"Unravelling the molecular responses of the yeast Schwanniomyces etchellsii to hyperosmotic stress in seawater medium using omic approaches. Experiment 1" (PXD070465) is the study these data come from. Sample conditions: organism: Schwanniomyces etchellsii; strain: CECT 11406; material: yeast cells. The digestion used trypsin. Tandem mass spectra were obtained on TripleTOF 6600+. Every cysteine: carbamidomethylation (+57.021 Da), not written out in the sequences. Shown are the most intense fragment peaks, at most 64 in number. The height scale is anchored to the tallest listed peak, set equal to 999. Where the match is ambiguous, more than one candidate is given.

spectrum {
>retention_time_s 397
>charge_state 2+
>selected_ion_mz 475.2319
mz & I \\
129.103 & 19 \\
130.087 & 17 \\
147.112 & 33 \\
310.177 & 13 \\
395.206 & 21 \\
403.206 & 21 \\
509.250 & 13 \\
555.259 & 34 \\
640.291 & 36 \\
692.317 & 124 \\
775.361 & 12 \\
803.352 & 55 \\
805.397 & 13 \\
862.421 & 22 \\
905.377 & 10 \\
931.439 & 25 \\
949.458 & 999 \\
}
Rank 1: SGIHNMYK [firm]
Backbone bonds with an ion: 7 of 7 | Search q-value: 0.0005 | Residues the ladder does not order: none
Fragment ions: 949.458 is precursor, 692.317 is y5, 803.352 is b7, 640.291 is b6, 555.259 is y4, 147.112 is y1, 862.421 is y7, 403.206 is y6 2+, 395.206 is b4, 129.103 is y1-H2O, 130.087 is y1-NH3, 310.177 is y2, 805.397 is y6, 509.250 is b5, 775.361 is a7